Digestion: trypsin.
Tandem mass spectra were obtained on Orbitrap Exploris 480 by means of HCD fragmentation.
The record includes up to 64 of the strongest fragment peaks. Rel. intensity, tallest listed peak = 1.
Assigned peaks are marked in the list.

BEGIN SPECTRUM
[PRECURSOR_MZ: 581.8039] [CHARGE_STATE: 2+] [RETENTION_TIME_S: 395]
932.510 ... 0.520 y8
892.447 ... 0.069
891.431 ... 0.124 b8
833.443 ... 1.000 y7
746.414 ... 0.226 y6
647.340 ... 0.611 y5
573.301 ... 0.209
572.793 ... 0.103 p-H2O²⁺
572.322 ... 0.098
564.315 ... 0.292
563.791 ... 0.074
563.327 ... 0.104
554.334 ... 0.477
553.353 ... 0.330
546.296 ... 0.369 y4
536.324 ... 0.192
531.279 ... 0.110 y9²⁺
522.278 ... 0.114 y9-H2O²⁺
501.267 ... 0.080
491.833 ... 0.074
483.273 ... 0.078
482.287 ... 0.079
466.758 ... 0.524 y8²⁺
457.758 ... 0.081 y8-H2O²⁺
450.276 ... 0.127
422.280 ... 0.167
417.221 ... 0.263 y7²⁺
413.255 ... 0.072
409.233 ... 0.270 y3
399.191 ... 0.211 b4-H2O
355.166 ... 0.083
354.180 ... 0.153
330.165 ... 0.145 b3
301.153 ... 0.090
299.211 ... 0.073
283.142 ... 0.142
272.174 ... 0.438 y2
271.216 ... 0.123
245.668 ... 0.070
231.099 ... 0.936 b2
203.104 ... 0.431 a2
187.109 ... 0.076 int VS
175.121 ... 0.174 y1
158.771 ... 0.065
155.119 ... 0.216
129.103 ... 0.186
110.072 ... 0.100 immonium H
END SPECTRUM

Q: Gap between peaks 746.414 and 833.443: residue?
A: Gap: 87.029 | Match: serine (S) | Residue mass: 87.032

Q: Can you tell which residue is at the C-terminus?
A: The residue is arginine (R).

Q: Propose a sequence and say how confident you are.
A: TEVSVTHHPR
Est. probability: 99%

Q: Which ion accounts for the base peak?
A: Ion y7 is the peak at m/z 833.443: the last 7 residues (SVTHHPR), charge 1+.

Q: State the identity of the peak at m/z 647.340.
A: You are looking at y5 at m/z 647.340, which corresponds to the last 5 residues (THHPR), charge 1+.

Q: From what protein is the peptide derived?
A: Glycosyltransferase (C3Y92_01735, A0A4P6HXP2, Solidesulfovibrio carbinolicus), residues 191 to 200.